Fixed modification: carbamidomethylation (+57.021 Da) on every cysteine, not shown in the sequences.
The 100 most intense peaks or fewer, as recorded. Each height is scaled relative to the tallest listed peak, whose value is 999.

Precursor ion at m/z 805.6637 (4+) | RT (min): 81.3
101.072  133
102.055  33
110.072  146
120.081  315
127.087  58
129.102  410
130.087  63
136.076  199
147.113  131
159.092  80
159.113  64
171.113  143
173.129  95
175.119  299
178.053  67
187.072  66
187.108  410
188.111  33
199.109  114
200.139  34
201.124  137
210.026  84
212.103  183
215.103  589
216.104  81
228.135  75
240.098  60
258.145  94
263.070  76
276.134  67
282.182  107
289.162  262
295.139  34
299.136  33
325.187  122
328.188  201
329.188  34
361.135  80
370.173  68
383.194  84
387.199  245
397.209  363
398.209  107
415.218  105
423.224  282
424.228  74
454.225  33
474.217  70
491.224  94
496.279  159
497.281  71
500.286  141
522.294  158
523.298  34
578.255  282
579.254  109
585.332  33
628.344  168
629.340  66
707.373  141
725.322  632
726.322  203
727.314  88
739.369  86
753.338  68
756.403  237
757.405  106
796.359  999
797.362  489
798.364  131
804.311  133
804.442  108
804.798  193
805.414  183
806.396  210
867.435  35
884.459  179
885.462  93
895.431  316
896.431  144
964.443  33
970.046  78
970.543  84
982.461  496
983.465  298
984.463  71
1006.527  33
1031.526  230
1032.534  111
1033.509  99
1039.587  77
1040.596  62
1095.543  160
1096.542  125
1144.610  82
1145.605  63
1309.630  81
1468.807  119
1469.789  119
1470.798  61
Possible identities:
* TPSQTAFHSSYSQTVKPNILFQQQLPDR selected as M+1 (fairly high)
Monoisotopic mass: 3217.6156 Da; Bonds covered: 10 of 27; Precursor neutral mass: 3218.626 Da (M+1 peak); Residues whose order the peaks leave open: T1-P2, S3-K16, P17-I19, P26-D27
Fragment annotation: 120.081 = F immonium, 175.119 = y1, 387.199 = y3, 756.403 = y6, 1031.526 = y8, 136.076 = Y immonium, 805.414 = prec^4, 884.459 = y7, 628.344 = y5, 110.072 = H immonium, 171.113 = a2, 500.286 = y4, 101.072 = Q immonium, 325.187 = int(PNI), 1468.807 = y12, 199.109 = b2, 1032.534 = y8 13C, 757.405 = y6 13C, 258.145 = a3, 885.462 = y7 13C, 739.369 = y6-17, 1144.610 = y9, 370.173 = y3-17, 753.338 = b14-18^2, 1145.605 = y9 13C, 867.435 = y7-17

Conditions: The sample analysed here came from Homo sapiens. Experimental condition: material: purified centrosomes; extract: centrosome fraction; method: nanoLC-MS/MS, Q Exactive. Enzyme used for proteolysis: trypsin. The spectra were recorded with HCD fragmentation.